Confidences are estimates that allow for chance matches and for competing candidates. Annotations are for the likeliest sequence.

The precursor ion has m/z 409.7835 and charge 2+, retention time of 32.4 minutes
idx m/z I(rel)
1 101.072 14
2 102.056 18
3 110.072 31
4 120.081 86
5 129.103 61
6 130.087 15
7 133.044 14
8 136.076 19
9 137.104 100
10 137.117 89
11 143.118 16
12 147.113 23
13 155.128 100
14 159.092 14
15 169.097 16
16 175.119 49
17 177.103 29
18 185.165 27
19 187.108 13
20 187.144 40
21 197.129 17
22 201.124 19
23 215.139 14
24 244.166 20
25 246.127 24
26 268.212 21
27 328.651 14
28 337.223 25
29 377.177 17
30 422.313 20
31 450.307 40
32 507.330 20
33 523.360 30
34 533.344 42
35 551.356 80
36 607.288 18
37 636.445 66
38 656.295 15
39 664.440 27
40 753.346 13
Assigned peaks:
- 155.128: y1 +K(+8)
- 268.212: y2 +L
- 337.223: b3 +R(+10)GI
- 450.307: b4 +L
- 551.356: b5 +T
- 664.440: b6 +L
- 137.117: y1-H2O
- 533.344: b5-H2O
- 422.313: a4
- 523.360: a5
- 636.445: a6
Putative peptide: R(+10)GILTLK(+8), 99%
Elemental formula: C24[13C]12H69N5[15N]6O9
Calculated mass: 817.5504 Da
Share of listed intensity explained: 41%
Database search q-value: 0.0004
Order not fixed by the main ion series: R1-I3

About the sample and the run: Sample details: organism: Homo sapiens; hepatitis C virus; strain: Huh7.5; material: cell lysate streptavidin pull-down; extract: biotinylated proteins, streptavidin enrichment, in-gel trypsin digest. Enzyme used for proteolysis: trypsin. Mass spectrometer: Q Exactive. Fragmentation method: HCD.